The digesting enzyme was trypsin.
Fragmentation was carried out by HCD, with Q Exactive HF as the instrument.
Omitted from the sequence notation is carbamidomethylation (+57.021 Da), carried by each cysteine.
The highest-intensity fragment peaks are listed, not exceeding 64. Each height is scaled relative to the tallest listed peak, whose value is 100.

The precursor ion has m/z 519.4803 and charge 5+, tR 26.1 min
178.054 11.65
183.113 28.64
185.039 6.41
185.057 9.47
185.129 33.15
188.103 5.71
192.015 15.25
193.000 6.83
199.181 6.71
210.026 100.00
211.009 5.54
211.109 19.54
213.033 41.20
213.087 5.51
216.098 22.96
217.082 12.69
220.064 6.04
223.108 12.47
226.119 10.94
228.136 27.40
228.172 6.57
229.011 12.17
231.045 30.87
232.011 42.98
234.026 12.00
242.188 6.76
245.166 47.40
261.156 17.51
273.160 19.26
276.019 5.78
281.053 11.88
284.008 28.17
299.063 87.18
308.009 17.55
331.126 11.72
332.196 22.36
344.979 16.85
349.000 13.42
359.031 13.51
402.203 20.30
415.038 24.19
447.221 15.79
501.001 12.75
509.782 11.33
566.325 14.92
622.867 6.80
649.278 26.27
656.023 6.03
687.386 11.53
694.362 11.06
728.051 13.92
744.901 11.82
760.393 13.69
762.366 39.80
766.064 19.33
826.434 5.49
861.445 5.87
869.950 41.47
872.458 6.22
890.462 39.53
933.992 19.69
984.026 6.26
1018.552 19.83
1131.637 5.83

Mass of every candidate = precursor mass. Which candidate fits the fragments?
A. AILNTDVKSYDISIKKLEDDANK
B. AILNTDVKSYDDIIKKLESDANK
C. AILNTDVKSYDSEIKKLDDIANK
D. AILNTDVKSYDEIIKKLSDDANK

Candidate D.

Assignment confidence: 99%
Peak identities:
* 185.129 = b2+
* 261.156 = y2+
* 331.126 = internal-NTD
* 332.196 = y3+
* 447.221 = y4+
* 509.782 = y9++
* 566.325 = y10++
* 622.867 = y11++
* 649.278 = y6+
* 656.023 = y17+++
* 687.386 = y12++
* 694.362 = y18+++
* 728.051 = y19+++
* 744.901 = y13++
* 762.366 = y7+
* 766.064 = y20+++
* 826.434 = y14++
* 861.445 = y15-NH3++
* 869.950 = y15++
* 872.458 = y8-H2O+
* 890.462 = y8+
* 933.992 = y16++
* 1018.552 = y9+
* 1131.637 = y10+